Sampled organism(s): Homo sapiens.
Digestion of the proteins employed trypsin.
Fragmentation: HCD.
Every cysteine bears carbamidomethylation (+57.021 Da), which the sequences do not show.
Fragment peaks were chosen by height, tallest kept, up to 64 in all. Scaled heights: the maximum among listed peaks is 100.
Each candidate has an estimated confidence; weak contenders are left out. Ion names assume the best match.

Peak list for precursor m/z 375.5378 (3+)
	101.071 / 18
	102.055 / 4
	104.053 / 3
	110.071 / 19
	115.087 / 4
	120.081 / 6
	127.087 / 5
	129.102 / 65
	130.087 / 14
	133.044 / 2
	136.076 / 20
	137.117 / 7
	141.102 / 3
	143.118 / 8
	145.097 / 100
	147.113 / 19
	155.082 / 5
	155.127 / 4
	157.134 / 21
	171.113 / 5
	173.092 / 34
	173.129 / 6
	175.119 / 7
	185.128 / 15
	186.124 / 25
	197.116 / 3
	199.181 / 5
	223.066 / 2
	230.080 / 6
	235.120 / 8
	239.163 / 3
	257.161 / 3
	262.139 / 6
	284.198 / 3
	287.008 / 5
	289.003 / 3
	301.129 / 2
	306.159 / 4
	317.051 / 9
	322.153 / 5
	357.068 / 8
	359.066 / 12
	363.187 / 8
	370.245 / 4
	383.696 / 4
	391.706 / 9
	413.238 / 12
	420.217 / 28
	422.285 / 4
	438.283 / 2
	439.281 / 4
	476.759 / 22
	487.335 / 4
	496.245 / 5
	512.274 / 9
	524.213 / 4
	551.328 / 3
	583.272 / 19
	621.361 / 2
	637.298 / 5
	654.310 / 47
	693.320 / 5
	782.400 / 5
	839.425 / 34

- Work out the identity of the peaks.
  147.113 y1+
262.139 y2+
363.187 y3+
583.272 y5+
654.310 y6+
782.400 y7+
391.706 y7++
839.425 y8+
420.217 y8++
476.759 y9++
512.274 y10++
173.092 b2+
129.102 y1-H2O+
130.087 y1-NH3+
155.082 b2-H2O+
145.097 a2+
143.118 int IG-CO
157.134 int AI-CO
171.113 int IG
185.128 int AI
186.124 int GK
257.161 int GKA
370.245 int AIGK
136.076 Y immonium

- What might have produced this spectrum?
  {"TAIGKAGYTDK": 0.99}

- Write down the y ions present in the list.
  y1, y2, y3, y5, y6, y7, y8, y9 and y10.